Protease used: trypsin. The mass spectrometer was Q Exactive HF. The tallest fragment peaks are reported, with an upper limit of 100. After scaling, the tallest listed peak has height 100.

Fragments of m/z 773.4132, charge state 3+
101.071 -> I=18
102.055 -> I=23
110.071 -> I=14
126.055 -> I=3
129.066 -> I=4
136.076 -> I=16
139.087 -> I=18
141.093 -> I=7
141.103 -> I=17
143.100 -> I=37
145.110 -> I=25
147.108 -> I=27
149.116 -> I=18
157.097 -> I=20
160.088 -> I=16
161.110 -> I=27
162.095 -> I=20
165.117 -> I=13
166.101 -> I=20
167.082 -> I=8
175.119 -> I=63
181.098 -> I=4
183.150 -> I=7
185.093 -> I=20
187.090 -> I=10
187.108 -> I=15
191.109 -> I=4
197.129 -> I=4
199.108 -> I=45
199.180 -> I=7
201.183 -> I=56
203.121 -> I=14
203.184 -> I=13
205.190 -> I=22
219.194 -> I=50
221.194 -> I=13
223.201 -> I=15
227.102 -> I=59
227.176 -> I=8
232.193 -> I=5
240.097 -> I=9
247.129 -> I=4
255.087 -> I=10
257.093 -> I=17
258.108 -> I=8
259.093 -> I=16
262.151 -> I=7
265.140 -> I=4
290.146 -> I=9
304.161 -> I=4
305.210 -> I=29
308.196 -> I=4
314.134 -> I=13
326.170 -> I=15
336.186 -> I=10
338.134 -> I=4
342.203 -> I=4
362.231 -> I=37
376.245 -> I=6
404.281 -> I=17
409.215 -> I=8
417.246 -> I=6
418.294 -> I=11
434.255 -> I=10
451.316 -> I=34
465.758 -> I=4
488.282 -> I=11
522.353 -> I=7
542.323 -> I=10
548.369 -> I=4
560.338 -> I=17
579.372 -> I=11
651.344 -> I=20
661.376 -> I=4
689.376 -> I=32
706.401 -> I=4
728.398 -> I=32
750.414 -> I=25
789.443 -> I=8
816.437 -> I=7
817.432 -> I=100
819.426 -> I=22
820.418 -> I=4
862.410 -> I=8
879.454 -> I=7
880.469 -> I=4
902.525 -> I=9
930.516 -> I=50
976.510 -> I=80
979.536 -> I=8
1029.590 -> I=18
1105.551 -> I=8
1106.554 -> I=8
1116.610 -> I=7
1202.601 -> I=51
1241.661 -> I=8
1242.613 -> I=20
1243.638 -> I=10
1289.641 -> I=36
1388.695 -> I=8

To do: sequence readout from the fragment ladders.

Precursor record: m/z 773.4132 | charge 3+ | neutral mass 2317.218 Da.

Stepping through the y ions from the C-terminus, beginning from water plus a proton (19.018):
y1 175.119: +156.101 = R
y2 304.161: +129.042 = E
y3 417.246: +113.085 = L/I
y4 488.282: +71.036 = A
y5 651.344: +163.062 = Y
y6 750.414: +99.070 = V
y7 879.454: +129.040 = E
y8 976.510: +97.056 = P
y9 1105.551: +129.041 = E
y10 1202.601: +97.050 = P
y11 1289.641: +87.040 = S
y12 1388.695: +99.054 = V
Spacing between the final y ion and MH+: 929.53 = a gap, not read here

With a proton (1.007) as the starting point, the b ladder from the N-terminus reads:
b1 362.231: +361.224 = G with the terminal +304.21
b3 560.338: +198.107 = tentatively P + T, order unknown
b4 689.376: +129.038 = E
b5 817.432: +128.056 = Q
b6 930.516: +113.084 = L/I
b7 1029.590: +99.074 = V
b8 1116.610: +87.020 = S

Result: [iTRAQ8plex]-G<gap 198.107>EQLVSPEPEVYALER, incomplete where a mass is shown. Each L may be isoleucine.

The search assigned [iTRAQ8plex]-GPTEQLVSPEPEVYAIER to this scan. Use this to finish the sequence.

- PT: calculated 198.100, observed 198.107
The whole peptide comes to 2317.211 Da, against 2317.218 measured.

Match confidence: confident
Fragment annotation:
m/z 101.07: Q immonium
m/z 102.06: E immonium
m/z 136.08: Y immonium
m/z 175.12: y1
m/z 304.16: y2
m/z 305.21: cleaved tag
m/z 314.13: internal-SPE
m/z 326.17: internal-PEV
m/z 362.23: b1
m/z 417.25: y3
m/z 488.28: y4
m/z 542.32: b3-H2O
m/z 560.34: b3
m/z 651.34: y5
m/z 661.38: a4
m/z 689.38: b4
m/z 750.41: y6
m/z 789.44: a5
m/z 817.43: b5
m/z 879.45: y7
m/z 902.53: a6
m/z 930.52: b6
m/z 976.51: y8
m/z 1029.59: b7
m/z 1105.55: y9
m/z 1106.55: y9 13C
m/z 1116.61: b8
m/z 1202.60: y10
m/z 1289.64: y11
m/z 1388.70: y12